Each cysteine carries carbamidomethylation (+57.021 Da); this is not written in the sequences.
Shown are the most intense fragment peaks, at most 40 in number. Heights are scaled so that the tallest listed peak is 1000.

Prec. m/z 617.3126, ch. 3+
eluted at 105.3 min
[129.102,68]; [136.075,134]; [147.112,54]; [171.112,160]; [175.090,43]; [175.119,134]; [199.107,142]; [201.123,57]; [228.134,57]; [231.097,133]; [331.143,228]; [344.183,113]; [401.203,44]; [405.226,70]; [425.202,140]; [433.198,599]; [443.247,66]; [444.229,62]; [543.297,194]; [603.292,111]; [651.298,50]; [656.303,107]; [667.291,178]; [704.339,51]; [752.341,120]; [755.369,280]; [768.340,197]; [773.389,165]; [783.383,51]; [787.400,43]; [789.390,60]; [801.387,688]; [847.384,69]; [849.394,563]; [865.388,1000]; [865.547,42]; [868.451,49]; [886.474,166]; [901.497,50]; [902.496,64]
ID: MAQLVTELVPTM[Oxidation]DMVR
Probability: 80%
Other possibilities: MAQLVTELVPTMDM[Oxidation]VR (15%)
Too few site-determining ions to place the modification firmly.
Protein match: Glutamate-1-semialdehyde 2,1-aminomutase (hemL, Q8X4V5) | Position in protein: 95-110
Peak labels (best match):
| m/z | ion |
|---|---|
| 171.112 | internal PT-CO |
| 175.090 | a2 |
| 175.119 | y1 |
| 199.107 | internal PT |
| 201.123 | internal VT |
| 231.097 | internal TE |
| 331.143 | b3 |
| 344.183 | internal TEL |
| 401.203 | y7-CH4SO^2 |
| 405.226 | y3 |
| 433.198 | y7^2 |
| 443.247 | internal LVTE |
| 444.229 | b4 |
| 543.297 | b5 |
| 603.292 | y5-CH4SO |
| 667.291 | y5 |
| 704.339 | y6-CH4SO |
| 755.369 | b7-H2O |
| 768.340 | y6 |
| 773.389 | b7 |
| 847.384 | y7-H2O |
| 865.388 | y7 |
| 868.451 | b8-H2O |
| 886.474 | b8 |

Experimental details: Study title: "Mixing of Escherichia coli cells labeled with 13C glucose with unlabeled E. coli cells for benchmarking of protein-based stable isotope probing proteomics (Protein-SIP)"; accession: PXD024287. The origin of the sample is Escherichia coli. SDT lysis at 95 °C, FASP tryptic digestion; 400 ng peptides on a C18 precolumn and 50 cm PepMap C18 EASY-Spray column, 140 min gradient, Q Exactive Plus, MS1 resolution 70,000. Experimental condition: strain: K-12; material: cell pellet; medium: M9 minimal medium with glucose. Protein digestion was performed with trypsin. The instrument in this experiment was Q Exactive Plus; ions were fragmented by HCD.